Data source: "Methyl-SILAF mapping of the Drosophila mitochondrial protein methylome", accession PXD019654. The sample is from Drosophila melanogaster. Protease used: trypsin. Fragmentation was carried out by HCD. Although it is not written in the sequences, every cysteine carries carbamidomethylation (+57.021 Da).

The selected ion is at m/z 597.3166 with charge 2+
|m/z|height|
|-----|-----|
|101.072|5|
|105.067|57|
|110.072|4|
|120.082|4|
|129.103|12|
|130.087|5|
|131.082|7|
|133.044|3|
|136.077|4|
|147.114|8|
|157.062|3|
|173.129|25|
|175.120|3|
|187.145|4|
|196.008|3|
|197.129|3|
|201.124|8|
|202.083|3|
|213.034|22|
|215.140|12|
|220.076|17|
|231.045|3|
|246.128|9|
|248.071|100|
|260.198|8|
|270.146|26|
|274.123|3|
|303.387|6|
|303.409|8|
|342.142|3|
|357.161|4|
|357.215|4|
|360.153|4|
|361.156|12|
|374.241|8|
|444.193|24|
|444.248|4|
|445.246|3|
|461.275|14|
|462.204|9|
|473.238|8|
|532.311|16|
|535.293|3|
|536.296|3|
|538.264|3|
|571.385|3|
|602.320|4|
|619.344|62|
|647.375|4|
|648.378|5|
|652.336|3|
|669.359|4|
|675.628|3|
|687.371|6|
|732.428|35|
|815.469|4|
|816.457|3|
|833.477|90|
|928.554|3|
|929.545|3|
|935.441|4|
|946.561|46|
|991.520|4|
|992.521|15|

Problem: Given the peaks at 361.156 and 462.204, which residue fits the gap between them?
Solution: With a residue mass of 101.048, threonine (T) matches the gap of 101.048.

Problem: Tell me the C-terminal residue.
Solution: K, that is, lysine.

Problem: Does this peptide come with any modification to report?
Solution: Negative.

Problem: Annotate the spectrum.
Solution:
| m/z | ion |
|---|---|
| 129.103 | y1-H2O |
| 130.087 | y1-NH3 |
| 133.044 | Imm-C(cam) |
| 147.114 | y1 |
| 173.129 | IS-CO internal |
| 187.145 | IT-CO internal |
| 197.129 | IT-H2O internal |
| 201.124 | IS internal |
| 202.083 | SN internal |
| 215.140 | IT internal |
| 220.076 | a2 |
| 246.128 | CI-CO internal |
| 248.071 | b2 |
| 260.198 | y2 |
| 274.123 | CI internal |
| 357.215 | y3-NH3 |
| 360.153 | SASN internal |
| 361.156 | b3 |
| 374.241 | y3 |
| 444.193 | b4-H2O |
| 444.248 | y4-NH3 |
| 461.275 | y4 |
| 462.204 | b4 |
| 532.311 | y5 |
| 602.320 | y6-NH3 |
| 619.344 | y6 |
| 732.428 | y7 |
| 815.469 | y8-H2O |
| 816.457 | y8-NH3 |
| 833.477 | y8 |
| 928.554 | y9-H2O |
| 946.561 | y9 |

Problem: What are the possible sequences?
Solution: SCITISASNLK
Reliability: 99%

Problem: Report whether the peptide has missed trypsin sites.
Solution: Zero missed sites.

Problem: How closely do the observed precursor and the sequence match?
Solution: The calculated m/z is 597.3134, so the error is +5.4 ppm.

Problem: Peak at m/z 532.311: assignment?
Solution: The m/z 532.311 peak is y5, meaning the last 5 residues (ASNLK), charge 1+.